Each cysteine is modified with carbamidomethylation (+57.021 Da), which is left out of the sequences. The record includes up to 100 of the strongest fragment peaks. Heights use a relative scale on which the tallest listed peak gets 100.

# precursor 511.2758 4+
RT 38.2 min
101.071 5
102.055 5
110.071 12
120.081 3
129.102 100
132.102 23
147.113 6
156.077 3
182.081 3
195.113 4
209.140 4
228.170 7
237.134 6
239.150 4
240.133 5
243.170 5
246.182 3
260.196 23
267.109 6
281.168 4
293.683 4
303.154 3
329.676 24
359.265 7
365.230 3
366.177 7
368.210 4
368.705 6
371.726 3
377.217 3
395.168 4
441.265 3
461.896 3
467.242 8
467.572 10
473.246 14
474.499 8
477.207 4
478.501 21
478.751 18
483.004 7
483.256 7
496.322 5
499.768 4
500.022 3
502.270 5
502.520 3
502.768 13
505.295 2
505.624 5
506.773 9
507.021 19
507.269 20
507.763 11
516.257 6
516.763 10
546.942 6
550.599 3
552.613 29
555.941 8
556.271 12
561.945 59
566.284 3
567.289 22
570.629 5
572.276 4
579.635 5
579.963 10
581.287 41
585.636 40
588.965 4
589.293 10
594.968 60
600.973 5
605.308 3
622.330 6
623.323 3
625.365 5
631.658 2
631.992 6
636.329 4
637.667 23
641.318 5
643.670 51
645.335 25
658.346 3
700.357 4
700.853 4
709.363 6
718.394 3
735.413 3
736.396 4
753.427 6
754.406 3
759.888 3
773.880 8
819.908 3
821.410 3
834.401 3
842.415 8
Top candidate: VRMRDLSSSEKQEHVKL
How sure: 0.99
Formula: C85H148N28O28S
Explained intensity: 51%
Cleavages seen: 11 of 16
Protein match: Dynactin subunit 1 (DCTN1, Q14203)
Species: Homo sapiens
Neutral mass: 2041.074 Da
Annotation: 594.968 -> b15³⁺, 561.945 -> b14³⁺, 581.287 -> b10²⁺, 645.335 -> b11²⁺, 329.676 -> b5²⁺, 260.196 -> y2, 637.667 -> b16³⁺, 132.102 -> y1, 507.269 -> precursor-NH3⁴⁺ isotope, 507.021 -> precursor-NH3⁴⁺, 473.246 -> b8²⁺, 110.071 -> H immonium, 507.763 -> b9-H2O²⁺, 516.763 -> b9²⁺, 506.773 -> precursor-H2O⁴⁺, 773.880 -> b13²⁺, 842.415 -> b14²⁺, 228.170 -> int. VK, 366.177 -> int. EHV, 359.265 -> y3, 237.134 -> int. HV, 753.427 -> y6, 516.257 -> b13³⁺, 709.363 -> b12²⁺, 368.705 -> y6-NH3²⁺, 267.109 -> int. EH, 102.055 -> E immonium, 625.365 -> y5, 496.322 -> y4, 641.318 -> b5-NH3, 101.071 -> Q immonium, 243.170 -> y2-NH3, 700.853 -> b12-NH3²⁺, 736.396 -> y6-NH3, 209.140 -> int. HV-CO, 700.357 -> b12-H2O²⁺, 572.276 -> b10-H2O²⁺, 368.210 -> y6-H2O²⁺, 239.150 -> b2-NH3, 636.329 -> y11²⁺, 395.168 -> int. QEH, 377.217 -> y6²⁺, 120.081 -> b2-NH3²⁺, 735.413 -> y6-H2O, 365.230 -> int. HVK, 441.265 -> y7²⁺, 754.406 -> b6-NH3, 658.346 -> b5

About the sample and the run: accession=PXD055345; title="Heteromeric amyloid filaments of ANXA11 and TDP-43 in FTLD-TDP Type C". The material is from Homo sapiens. The digestion used chymotrypsin. The mass spectrometer used was Q Exactive Plus, with HCD as the fragmentation method.